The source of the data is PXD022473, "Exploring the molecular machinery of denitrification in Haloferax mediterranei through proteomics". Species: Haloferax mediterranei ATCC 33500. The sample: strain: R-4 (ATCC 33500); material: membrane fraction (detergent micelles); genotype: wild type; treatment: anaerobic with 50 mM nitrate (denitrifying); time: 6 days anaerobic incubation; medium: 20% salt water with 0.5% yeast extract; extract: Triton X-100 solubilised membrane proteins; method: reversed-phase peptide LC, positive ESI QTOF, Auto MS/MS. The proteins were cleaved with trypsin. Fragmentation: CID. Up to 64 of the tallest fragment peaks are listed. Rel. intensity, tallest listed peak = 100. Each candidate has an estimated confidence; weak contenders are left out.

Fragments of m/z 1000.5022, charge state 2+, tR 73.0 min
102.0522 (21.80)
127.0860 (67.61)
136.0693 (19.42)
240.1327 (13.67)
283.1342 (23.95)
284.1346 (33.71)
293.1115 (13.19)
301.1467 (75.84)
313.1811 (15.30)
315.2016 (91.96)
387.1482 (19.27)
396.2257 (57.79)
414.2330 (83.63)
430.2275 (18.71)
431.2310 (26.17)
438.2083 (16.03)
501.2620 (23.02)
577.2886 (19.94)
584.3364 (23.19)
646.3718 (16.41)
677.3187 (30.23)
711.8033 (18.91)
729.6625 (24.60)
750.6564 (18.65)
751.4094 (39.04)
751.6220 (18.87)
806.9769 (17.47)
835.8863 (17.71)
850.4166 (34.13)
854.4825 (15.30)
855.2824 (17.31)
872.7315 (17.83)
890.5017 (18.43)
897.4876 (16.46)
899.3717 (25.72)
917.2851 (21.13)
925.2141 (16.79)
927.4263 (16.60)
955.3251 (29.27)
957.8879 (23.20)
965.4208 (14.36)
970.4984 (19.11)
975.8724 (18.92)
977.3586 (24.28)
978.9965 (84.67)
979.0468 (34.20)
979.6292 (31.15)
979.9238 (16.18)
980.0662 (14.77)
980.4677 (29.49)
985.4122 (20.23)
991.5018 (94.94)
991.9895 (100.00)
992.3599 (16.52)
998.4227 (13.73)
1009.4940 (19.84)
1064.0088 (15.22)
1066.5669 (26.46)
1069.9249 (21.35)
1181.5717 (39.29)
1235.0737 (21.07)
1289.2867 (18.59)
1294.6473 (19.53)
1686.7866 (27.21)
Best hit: EK(carb)LYELDSDIHLADPAK
Confidence: very likely
Molecular formula: C88H138N22O31
Share of listed intensity explained: 41%
Backbone bonds with an ion: 11 of 16
Taxon: Haloferax mediterranei
Neutral mass: 1998.990 Da
Annotated peaks:
102.0522 (21.80) n/a
127.0860 (67.61) n/a
136.0693 (19.42) n/a
240.1327 (13.67) n/a
283.1342 (23.95) b2-H2O
284.1346 (33.71) n/a
293.1115 (13.19) n/a
301.1467 (75.84) b2
313.1811 (15.30) n/a
315.2016 (91.96) y3
387.1482 (19.27) n/a
396.2257 (57.79) b3-H2O
414.2330 (83.63) b3
430.2275 (18.71) y4
431.2310 (26.17) n/a
438.2083 (16.03) n/a
501.2620 (23.02) y5
577.2886 (19.94) b4
584.3364 (23.19) n/a
646.3718 (16.41) n/a
677.3187 (30.23) n/a
711.8033 (18.91) n/a
729.6625 (24.60) n/a
750.6564 (18.65) n/a
751.4094 (39.04) y7
751.6220 (18.87) n/a
806.9769 (17.47) n/a
835.8863 (17.71) n/a
850.4166 (34.13) y15^2
854.4825 (15.30) n/a
855.2824 (17.31) n/a
872.7315 (17.83) n/a
890.5017 (18.43) n/a
897.4876 (16.46) n/a
899.3717 (25.72) n/a
917.2851 (21.13) n/a
925.2141 (16.79) n/a
927.4263 (16.60) b16^2
955.3251 (29.27) n/a
957.8879 (23.20) n/a
965.4208 (14.36) n/a
970.4984 (19.11) n/a
975.8724 (18.92) n/a
977.3586 (24.28) n/a
978.9965 (84.67) n/a
979.0468 (34.20) n/a
979.6292 (31.15) n/a
979.9238 (16.18) n/a
980.0662 (14.77) n/a
980.4677 (29.49) n/a
985.4122 (20.23) n/a
991.5018 (94.94) parent-H2O^2
991.9895 (100.00) parent-NH3^2
992.3599 (16.52) n/a
998.4227 (13.73) n/a
1009.4940 (19.84) n/a
1064.0088 (15.22) n/a
1066.5669 (26.46) y10
1069.9249 (21.35) n/a
1181.5717 (39.29) y11
1235.0737 (21.07) n/a
1289.2867 (18.59) n/a
1294.6473 (19.53) y12
1686.7866 (27.21) n/a